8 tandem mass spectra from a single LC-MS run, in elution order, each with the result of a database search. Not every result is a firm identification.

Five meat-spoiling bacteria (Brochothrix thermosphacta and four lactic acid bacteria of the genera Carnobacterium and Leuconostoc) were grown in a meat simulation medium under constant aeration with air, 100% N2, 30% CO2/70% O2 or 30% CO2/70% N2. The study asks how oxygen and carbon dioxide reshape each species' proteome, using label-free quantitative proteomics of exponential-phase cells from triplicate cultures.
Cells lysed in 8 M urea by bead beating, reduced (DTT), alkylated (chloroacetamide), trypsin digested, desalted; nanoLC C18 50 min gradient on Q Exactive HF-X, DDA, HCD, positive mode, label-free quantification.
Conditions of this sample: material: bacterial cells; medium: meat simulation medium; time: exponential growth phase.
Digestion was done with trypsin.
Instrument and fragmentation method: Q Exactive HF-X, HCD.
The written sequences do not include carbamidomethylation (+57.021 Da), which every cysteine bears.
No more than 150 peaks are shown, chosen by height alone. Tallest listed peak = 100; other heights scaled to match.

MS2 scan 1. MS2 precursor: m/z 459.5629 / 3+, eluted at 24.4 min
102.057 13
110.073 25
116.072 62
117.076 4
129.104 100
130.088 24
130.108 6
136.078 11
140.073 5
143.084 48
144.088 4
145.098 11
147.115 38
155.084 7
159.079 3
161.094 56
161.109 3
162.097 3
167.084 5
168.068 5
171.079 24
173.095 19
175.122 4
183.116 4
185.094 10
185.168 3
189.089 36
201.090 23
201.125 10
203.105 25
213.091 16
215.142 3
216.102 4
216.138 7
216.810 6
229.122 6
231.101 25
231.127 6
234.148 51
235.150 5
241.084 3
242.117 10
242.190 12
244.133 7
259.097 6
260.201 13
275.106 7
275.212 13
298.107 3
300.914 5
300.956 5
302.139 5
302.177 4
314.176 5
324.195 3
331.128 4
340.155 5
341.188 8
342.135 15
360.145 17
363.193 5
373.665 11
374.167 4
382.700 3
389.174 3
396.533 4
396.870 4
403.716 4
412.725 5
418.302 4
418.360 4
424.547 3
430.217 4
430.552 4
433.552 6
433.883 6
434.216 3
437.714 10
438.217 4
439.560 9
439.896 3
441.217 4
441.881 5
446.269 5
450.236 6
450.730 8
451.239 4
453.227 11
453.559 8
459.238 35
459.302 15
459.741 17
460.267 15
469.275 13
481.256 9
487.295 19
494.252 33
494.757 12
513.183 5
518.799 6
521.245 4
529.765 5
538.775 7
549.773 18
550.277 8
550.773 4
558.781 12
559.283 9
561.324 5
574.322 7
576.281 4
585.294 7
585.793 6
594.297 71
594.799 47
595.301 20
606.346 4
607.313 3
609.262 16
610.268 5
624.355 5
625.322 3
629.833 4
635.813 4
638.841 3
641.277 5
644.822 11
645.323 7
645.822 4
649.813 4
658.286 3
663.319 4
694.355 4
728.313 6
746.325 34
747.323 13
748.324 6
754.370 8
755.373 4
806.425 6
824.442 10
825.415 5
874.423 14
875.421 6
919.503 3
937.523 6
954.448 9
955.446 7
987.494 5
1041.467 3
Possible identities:
#1 STAEIKHDMESK picked at isotope +1: confident
Marked peaks: 102.057 Imm-E, 110.073 Imm-H, 129.104 y1-H2O, 130.088 y1-NH3, 130.108 y1-H2O iso1, 147.115 y1, 161.094 a2, 162.097 a2 iso1, 171.079 b2-H2O, 173.095 y3-H2O 2+, 189.089 b2, 201.090 int. AE, 216.138 y2-H2O, 234.148 y2, 235.150 y2 iso1, 242.117 b3-H2O, 242.190 int. IK, 302.139 int. TAE, 314.176 int. AEI, 363.193 y3, 373.665 y6 2+, 374.167 y6 2+ iso1, 389.174 b4, 396.533 y10 3+, 396.870 y10 3+ iso1, 430.217 y11 3+, 430.552 y11 3+ iso1, 437.714 y7 2+, 438.217 y7 2+ iso1, 453.227 prec-H2O 3+, 453.559 prec-H2O 3+ iso1, 494.252 y8 2+, 494.757 y8 2+ iso1, 513.183 int. HDME, 549.773 y9-H2O 2+, 550.277 y9-H2O 2+ iso1, 550.773 y9-H2O 2+ iso2, 558.781 y9 2+, 559.283 y9 2+ iso1, 585.294 y10-H2O 2+, 585.793 y10-H2O 2+ iso1, 594.297 y10 2+, 594.799 y10 2+ iso1, 595.301 y10 2+ iso2, 609.262 y5, 610.268 y5 iso1, 635.813 y11-H2O 2+, 644.822 y11 2+, 645.323 y11 2+ iso1, 645.822 y11 2+ iso2, 728.313 y6-H2O, 746.325 y6, 747.323 y6 iso1, 748.324 y6 iso2, 874.423 y7, 875.421 y7 iso1

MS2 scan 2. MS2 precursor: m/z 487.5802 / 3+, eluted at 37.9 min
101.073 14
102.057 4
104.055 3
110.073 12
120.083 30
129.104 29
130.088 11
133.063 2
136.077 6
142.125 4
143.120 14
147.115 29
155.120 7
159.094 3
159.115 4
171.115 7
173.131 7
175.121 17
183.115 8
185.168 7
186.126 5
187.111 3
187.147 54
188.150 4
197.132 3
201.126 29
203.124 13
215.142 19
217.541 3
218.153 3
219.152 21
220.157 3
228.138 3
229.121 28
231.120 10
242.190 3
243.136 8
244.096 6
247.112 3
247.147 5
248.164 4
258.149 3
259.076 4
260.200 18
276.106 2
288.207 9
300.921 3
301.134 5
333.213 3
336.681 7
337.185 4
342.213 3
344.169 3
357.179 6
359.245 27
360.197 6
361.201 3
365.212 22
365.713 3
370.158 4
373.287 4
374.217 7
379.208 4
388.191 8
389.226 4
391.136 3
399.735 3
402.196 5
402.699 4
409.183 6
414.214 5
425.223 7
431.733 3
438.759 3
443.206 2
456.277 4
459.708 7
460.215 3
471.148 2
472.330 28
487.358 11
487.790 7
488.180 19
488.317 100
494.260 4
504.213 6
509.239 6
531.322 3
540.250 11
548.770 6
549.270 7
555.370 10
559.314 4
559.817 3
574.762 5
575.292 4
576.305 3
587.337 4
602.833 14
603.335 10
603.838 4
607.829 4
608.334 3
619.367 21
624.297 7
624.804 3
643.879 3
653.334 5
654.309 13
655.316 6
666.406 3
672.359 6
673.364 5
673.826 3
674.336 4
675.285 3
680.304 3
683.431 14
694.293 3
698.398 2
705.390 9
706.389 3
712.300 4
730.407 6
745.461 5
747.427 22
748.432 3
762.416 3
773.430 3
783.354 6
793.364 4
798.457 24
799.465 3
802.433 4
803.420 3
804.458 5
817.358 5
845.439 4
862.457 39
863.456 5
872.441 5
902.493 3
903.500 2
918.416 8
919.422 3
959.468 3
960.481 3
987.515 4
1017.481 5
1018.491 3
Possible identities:
#1 LSYHGETPWNQK picked at isotope +1: probable
Marked peaks: 101.073 Imm-Q, 102.057 Imm-E, 110.073 Imm-H, 129.104 y1-H2O, 130.088 y1-NH3, 136.077 Imm-Y, 147.115 y1, 159.094 Imm-W, 173.131 a2, 183.115 b2-H2O, 201.126 b2, 258.149 y2-NH3, 336.681 y5 2+, 337.185 y5 2+ iso1, 540.250 y9-NH3 2+, 548.770 y9 2+, 549.270 y9 2+ iso1, 672.359 y5, 673.364 y5 iso1, 959.468 y8

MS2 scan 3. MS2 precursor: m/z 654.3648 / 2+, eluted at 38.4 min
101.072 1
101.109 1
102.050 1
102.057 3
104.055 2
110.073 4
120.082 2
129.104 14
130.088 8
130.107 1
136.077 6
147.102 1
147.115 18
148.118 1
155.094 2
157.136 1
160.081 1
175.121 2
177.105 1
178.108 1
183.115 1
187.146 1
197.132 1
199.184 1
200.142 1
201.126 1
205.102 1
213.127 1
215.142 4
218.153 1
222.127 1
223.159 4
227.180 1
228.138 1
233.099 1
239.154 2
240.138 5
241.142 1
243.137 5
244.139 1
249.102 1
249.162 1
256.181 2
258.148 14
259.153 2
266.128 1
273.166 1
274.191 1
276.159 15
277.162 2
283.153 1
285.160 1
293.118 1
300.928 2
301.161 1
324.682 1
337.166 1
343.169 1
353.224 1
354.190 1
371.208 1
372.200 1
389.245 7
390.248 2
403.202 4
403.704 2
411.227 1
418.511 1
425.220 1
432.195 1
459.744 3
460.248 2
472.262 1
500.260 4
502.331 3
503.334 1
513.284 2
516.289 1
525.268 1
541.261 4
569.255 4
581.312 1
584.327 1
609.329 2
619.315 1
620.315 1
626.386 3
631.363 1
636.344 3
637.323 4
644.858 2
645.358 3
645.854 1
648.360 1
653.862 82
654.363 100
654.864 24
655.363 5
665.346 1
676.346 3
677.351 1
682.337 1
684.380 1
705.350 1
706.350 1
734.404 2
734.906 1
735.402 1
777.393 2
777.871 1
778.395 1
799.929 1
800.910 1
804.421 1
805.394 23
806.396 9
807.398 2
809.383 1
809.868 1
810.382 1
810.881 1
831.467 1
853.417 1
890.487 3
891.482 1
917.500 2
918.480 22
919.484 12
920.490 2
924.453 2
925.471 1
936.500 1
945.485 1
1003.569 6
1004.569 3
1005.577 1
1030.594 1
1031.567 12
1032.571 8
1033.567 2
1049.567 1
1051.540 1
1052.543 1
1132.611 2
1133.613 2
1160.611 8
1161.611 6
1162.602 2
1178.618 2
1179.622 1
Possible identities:
#1 VRDAAYEIIEK picked at isotope +1: confident
Marked peaks: 101.109 Imm-K, 102.057 Imm-E, 129.104 y1-H2O, 130.088 y1-NH3, 130.107 y1-H2O iso1, 136.077 Imm-Y, 147.115 y1, 148.118 y1 iso1, 199.184 int. II-CO, 215.142 int. EI-CO, 227.180 int. II, 239.154 b2-NH3, 243.137 int. EI, 244.139 int. EI iso1, 256.181 b2, 258.148 y2-H2O, 259.153 y2-H2O iso1, 276.159 y2, 277.162 y2 iso1, 293.118 int. YE, 371.208 b3, 389.245 y3, 390.248 y3 iso1, 403.202 b7 2+, 403.704 b7 2+ iso1, 425.220 b4-NH3, 459.744 b8 2+, 460.248 b8 2+ iso1, 502.331 y4, 503.334 y4 iso1, 513.284 b5, 516.289 b9 2+, 644.858 prec-H2O 2+, 645.358 prec-H2O 2+ iso1, 645.854 prec-H2O 2+ iso2, 648.360 a6, 653.862 prec 2+, 654.363 prec 2+ iso1, 654.864 prec 2+ iso2, 655.363 prec 2+ iso3, 676.346 b6, 677.351 b6 iso1, 805.394 b7, 806.396 b7 iso1, 807.398 b7 iso2, 890.487 a8, 891.482 a8 iso1, 918.480 b8, 919.484 b8 iso1, 920.490 b8 iso2, 1003.569 a9, 1004.569 a9 iso1, 1005.577 a9 iso2, 1031.567 b9, 1032.571 b9 iso1, 1033.567 b9 iso2, 1051.540 y9, 1052.543 y9 iso1, 1132.611 a10, 1133.613 a10 iso1, 1160.611 b10, 1161.611 b10 iso1

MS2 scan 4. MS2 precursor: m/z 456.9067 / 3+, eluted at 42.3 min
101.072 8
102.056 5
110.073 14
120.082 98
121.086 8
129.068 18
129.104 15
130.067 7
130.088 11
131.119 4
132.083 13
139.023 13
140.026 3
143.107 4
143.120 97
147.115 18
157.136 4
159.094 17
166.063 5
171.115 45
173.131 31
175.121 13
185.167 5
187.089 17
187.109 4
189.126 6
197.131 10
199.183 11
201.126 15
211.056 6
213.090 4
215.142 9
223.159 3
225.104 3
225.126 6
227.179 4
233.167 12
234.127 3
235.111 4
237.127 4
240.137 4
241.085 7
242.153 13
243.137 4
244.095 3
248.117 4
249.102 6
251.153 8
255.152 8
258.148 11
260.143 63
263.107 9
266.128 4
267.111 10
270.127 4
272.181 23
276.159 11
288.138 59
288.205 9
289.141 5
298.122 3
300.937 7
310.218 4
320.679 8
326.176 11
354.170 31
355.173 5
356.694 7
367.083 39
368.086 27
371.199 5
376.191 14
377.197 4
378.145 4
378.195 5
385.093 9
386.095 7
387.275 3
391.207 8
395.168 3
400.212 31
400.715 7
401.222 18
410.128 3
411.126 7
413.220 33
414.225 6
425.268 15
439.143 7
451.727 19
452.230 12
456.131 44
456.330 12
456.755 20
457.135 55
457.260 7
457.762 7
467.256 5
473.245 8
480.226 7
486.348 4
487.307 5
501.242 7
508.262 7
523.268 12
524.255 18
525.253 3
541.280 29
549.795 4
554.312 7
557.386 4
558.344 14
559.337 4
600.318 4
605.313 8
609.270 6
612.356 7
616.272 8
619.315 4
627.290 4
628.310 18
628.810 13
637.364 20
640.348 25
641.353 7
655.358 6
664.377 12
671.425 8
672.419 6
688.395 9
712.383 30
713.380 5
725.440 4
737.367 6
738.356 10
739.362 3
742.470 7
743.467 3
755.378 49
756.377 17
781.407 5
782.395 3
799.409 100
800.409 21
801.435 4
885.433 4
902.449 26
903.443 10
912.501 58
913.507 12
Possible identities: unassigned

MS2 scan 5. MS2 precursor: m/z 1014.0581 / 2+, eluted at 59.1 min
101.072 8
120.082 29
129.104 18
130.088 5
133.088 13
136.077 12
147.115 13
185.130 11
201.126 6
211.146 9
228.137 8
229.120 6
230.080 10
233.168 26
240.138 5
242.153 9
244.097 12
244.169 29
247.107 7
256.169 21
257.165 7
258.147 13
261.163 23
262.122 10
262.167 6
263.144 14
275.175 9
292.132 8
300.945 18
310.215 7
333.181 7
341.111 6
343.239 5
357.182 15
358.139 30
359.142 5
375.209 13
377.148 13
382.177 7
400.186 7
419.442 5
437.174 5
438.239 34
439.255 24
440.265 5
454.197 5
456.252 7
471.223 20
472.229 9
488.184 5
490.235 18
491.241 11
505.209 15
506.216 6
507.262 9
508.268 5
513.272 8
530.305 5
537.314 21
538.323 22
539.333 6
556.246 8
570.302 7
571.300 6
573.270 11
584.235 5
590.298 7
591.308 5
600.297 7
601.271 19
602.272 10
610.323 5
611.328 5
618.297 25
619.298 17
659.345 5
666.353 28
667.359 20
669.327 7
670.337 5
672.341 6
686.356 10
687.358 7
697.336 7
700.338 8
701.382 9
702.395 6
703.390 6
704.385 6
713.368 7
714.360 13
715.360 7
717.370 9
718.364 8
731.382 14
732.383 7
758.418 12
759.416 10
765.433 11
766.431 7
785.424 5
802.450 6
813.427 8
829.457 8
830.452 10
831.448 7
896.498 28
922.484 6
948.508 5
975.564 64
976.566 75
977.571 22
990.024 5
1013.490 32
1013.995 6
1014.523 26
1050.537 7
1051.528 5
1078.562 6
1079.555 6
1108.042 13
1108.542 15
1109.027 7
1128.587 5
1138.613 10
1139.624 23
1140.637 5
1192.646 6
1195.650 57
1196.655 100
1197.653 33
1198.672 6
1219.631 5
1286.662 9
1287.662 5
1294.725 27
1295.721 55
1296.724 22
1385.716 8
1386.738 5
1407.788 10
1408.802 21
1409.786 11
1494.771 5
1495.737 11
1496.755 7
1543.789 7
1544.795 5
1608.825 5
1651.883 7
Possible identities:
#1 IFNDQLVGYPLVEVYQK picked at isotope +2: confident
Marked peaks: 101.072 Imm-Q, 120.082 Imm-F, 129.104 y1-H2O, 130.088 y1-NH3, 136.077 Imm-Y, 147.115 y1, 233.168 a2, 257.165 y2-H2O, 258.147 y2-NH3, 261.163 b2, 262.167 b2 iso1, 275.175 y2, 310.215 int. PLV, 357.182 int. DQL, 358.139 int. NDQ, 359.142 int. NDQ iso1, 375.209 b3, 377.148 int. FND, 438.239 y3, 456.252 int. DQLV, 471.223 int. NDQL, 472.229 int. NDQL iso1, 490.235 b4, 491.241 b4 iso1, 505.209 int. FNDQ, 506.216 int. FNDQ iso1, 537.314 y4, 538.323 y4 iso1, 590.298 a5, 601.271 b5-NH3, 602.272 b5-NH3 iso1, 618.297 b5, 619.298 b5 iso1, 666.353 y5, 667.359 y5 iso1, 703.390 a6, 713.368 b6-H2O, 714.360 b6-NH3, 715.360 b6-NH3 iso1, 731.382 b6, 732.383 b6 iso1, 765.433 y6, 766.431 y6 iso1, 802.450 a7, 813.427 b7-NH3, 830.452 b7, 831.448 b7 iso1, 975.564 y8, 976.566 y8 iso1, 977.571 y8 iso2, 1050.537 b9, 1195.650 y10, 1196.655 y10 iso1, 1197.653 y10 iso2, 1294.725 y11, 1295.721 y11 iso1, 1296.724 y11 iso2

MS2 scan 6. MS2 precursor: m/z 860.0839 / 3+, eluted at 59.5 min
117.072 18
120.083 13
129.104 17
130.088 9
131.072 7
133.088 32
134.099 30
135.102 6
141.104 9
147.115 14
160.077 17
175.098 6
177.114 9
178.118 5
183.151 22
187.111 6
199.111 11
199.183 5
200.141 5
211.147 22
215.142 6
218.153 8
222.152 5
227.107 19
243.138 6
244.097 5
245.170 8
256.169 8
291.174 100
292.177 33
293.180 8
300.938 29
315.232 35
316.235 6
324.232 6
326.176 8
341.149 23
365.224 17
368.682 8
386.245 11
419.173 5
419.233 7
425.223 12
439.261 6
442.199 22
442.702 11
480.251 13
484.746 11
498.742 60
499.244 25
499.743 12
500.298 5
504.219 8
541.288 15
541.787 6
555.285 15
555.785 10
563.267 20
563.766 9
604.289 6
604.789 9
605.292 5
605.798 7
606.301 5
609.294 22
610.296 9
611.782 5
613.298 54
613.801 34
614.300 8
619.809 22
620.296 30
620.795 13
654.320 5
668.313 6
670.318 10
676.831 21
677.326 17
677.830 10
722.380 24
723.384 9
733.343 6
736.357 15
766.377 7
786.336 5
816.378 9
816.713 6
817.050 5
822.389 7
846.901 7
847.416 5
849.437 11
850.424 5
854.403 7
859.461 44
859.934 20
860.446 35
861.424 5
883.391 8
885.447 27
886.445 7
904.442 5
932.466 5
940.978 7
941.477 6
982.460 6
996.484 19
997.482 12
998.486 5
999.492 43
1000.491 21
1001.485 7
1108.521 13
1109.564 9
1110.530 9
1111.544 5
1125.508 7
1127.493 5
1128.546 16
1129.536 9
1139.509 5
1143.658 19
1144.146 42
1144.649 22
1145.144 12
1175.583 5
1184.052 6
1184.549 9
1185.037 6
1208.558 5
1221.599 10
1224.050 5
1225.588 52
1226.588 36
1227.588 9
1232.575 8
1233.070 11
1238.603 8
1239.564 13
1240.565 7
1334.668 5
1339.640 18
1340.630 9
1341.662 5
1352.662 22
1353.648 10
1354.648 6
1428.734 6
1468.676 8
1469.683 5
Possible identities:
#1 LPLDCHLM(+15.99)IENPENYIEDFAK picked at isotope +1: confident
Marked peaks: 120.083 Imm-F, 129.104 y1-H2O, 130.088 y1-NH3, 147.115 y1, 183.151 a2, 199.111 int. PE-CO, 200.141 y2-H2O, 211.147 b2, 215.142 int. IE-CO, 218.153 y2, 227.107 int. PE, 243.138 int. IE, 244.097 int. EN, 324.232 b3, 326.176 int. PLD, 341.149 int. ENP, 365.224 y3, 368.682 b6 2+, 425.223 b7 2+, 439.261 b4, 480.251 y4, 498.742 b8 2+, 499.244 b8 2+ iso1, 499.743 b8 2+ iso2, 504.219 int. M(+15.99)IEN, 555.285 b9 2+, 555.785 b9 2+ iso1, 604.289 y10-H2O 2+, 604.789 y10-NH3 2+, 605.292 y10-NH3 2+ iso1, 605.798 y10-NH3 2+ iso2, 606.301 y10-NH3 2+ iso3, 609.294 y5, 610.296 y5 iso1, 613.298 y10 2+, 613.801 y10 2+ iso1, 614.300 y10 2+ iso2, 619.809 b10 2+, 668.313 b11-NH3 2+, 670.318 y11 2+, 676.831 b11 2+, 677.326 b11 2+ iso1, 677.830 b11 2+ iso2, 722.380 y6, 723.384 y6 iso1, 736.357 b6, 846.901 b14 2+, 849.437 b7, 885.447 y7, 886.445 y7 iso1, 982.460 y8-NH3, 996.484 b8, 997.482 b8 iso1, 998.486 b8 iso2, 999.492 y8, 1000.491 y8 iso1, 1109.564 b9, 1110.530 y9-H2O, 1128.546 y9, 1184.052 y19 2+, 1184.549 y19 2+ iso1, 1208.558 y10-NH3, 1225.588 y10, 1226.588 y10 iso1, 1227.588 y10 iso2, 1232.575 y20 2+, 1233.070 y20 2+ iso1, 1238.603 b10, 1339.640 y11, 1352.662 b11, 1468.676 y12, 1469.683 y12 iso1

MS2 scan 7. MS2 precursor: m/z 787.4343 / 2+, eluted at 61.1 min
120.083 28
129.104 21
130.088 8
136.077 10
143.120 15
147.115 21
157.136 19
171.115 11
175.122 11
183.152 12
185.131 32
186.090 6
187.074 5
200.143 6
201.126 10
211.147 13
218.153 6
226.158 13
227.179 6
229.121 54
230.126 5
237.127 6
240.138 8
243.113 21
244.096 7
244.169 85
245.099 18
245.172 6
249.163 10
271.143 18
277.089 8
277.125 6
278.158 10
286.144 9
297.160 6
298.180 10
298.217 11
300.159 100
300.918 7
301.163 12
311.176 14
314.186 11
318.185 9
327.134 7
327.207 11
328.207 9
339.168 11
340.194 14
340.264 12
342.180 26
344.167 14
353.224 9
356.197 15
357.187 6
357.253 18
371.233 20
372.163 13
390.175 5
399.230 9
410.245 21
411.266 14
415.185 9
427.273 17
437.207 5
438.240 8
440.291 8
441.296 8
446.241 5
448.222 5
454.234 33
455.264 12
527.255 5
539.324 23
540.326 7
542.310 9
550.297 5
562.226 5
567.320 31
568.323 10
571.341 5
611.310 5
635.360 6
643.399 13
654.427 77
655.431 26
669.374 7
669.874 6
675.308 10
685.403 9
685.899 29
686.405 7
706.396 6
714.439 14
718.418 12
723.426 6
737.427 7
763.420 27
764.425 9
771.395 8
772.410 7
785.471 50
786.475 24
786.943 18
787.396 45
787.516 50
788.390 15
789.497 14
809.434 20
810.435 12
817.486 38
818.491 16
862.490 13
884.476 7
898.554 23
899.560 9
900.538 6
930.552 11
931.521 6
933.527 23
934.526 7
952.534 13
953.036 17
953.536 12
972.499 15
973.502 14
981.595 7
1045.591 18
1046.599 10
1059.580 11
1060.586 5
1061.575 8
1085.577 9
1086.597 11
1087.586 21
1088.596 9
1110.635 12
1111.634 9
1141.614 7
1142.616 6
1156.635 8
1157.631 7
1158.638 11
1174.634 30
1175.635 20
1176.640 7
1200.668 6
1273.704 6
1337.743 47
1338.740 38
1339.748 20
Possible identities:
#1 IDAVEM(+15.99)LMPSLLPK picked at isotope +1: confident
Marked peaks: 129.104 y1-H2O, 130.088 y1-NH3, 147.115 y1, 201.126 a2, 226.158 y2-H2O, 229.121 b2, 230.126 b2 iso1, 244.169 y2, 245.172 y2 iso1, 286.144 int. DAV, 298.180 int. PSL, 300.159 b3, 301.163 b3 iso1, 357.253 y3, 371.233 a4, 372.163 int. EM(+15.99)L-H2O, 390.175 int. EM(+15.99)L, 399.230 b4, 411.266 int. PSLL, 415.185 int. DAVE, 611.310 b6-CH4SO, 654.427 y6, 655.431 y6 iso1, 675.308 b6, 785.471 y7, 786.475 y7 iso1, 898.554 y8, 899.560 y8 iso1, 981.595 y9-CH4SO, 1045.591 y9, 1046.599 y9 iso1, 1110.635 y10-CH4SO, 1111.634 y10-CH4SO iso1, 1156.635 y10-H2O, 1157.631 y10-H2O iso1, 1174.634 y10, 1175.635 y10 iso1, 1176.640 y10 iso2, 1273.704 y11

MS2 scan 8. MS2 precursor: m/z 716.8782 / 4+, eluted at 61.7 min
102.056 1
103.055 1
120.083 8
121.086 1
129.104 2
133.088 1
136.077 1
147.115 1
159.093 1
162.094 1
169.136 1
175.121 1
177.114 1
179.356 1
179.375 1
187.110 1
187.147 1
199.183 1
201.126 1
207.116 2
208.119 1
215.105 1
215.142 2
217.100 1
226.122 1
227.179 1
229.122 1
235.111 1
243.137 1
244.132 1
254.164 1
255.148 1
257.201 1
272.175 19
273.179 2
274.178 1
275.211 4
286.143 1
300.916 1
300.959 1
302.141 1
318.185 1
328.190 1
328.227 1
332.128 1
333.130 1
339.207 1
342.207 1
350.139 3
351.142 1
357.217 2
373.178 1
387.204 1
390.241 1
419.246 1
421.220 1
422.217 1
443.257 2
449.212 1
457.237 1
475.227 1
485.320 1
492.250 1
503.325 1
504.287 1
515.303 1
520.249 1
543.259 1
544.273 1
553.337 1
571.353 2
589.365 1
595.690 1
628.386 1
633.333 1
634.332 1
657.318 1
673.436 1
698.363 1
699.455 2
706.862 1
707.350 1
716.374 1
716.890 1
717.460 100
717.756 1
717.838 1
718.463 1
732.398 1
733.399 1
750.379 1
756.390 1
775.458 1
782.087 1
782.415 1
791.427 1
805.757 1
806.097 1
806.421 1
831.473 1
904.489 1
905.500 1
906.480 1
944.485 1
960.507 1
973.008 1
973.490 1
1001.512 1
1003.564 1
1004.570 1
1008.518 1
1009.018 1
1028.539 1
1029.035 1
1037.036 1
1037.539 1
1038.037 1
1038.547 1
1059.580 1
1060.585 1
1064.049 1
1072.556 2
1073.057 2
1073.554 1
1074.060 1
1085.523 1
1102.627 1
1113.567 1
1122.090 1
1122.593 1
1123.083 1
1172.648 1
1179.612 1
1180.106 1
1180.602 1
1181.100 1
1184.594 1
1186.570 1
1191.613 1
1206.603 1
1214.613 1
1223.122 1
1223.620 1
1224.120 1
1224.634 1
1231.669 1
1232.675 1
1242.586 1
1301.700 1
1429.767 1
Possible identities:
#1 FSDVAGAEEEKQELVEVVEFLKDPR picked at isotope +1: confident
Marked peaks: 102.056 Imm-E, 120.083 Imm-F, 121.086 Imm-F iso1, 175.121 y1, 187.110 int. DV-CO, 201.126 int. VE-CO, 207.116 a2, 208.119 a2 iso1, 215.105 int. DV, 215.142 int. EL-CO, 217.100 b2-H2O, 229.122 int. VE, 235.111 b2, 243.137 int. EL, 244.132 int. KD, 254.164 y2-H2O, 255.148 y2-NH3, 272.175 y2, 273.179 y2 iso1, 286.143 int. DVA, 302.141 int. SDV, 328.190 int. VEV, 332.128 b3-H2O, 333.130 b3-H2O iso1, 342.207 int. ELV, 350.139 b3, 351.142 b3 iso1, 357.217 int. LKD, 373.178 int. SDVA, 387.204 y3, 449.212 b4, 457.237 int. EVVE, 492.250 a5, 504.287 int. FLKD, 515.303 y4, 520.249 b5, 628.386 y5, 775.458 y6, 782.087 y20 3+, 782.415 y20 3+ iso1, 805.757 y21 3+, 806.097 y21 3+ iso1, 904.489 y7, 905.500 y7 iso1, 1003.564 y8, 1004.570 y8 iso1, 1102.627 y9, 1231.669 y10, 1232.675 y10 iso1